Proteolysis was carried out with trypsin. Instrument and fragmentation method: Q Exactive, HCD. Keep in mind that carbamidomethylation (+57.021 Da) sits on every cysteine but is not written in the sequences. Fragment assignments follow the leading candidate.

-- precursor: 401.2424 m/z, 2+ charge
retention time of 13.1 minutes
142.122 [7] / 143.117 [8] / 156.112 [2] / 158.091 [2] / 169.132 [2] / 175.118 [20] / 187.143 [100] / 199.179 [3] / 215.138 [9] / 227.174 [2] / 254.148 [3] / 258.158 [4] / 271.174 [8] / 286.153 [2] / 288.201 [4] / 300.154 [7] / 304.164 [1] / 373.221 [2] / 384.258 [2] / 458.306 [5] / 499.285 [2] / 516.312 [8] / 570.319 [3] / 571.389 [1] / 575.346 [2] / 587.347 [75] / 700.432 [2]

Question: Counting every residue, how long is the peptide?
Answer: 7 residues in total.

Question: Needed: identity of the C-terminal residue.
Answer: Arginine, R.

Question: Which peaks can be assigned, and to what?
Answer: a2 = 187.143 | y5 = 587.347 | y1 = 175.118 | b2 = 215.138 | y2-17 = 271.174 | y4 = 516.312 | int. IAD = 300.154 | y2 = 288.201 | int. II-28 = 199.179 | y5-17 = 570.319 | y1-17 = 158.091 | y3-17 = 384.258 | y6 = 700.432 | int. II = 227.174 | y4-17 = 499.285

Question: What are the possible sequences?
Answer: TIADIIR
Confidence: 90%

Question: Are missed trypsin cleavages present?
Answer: The peptide contains none.

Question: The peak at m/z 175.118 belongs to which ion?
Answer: m/z 175.118 is y1: the last residue (R), charge 1+.

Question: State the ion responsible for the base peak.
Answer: The peak at m/z 187.143 is a2: the first 2 residues (TI), charge 1+, minus CO.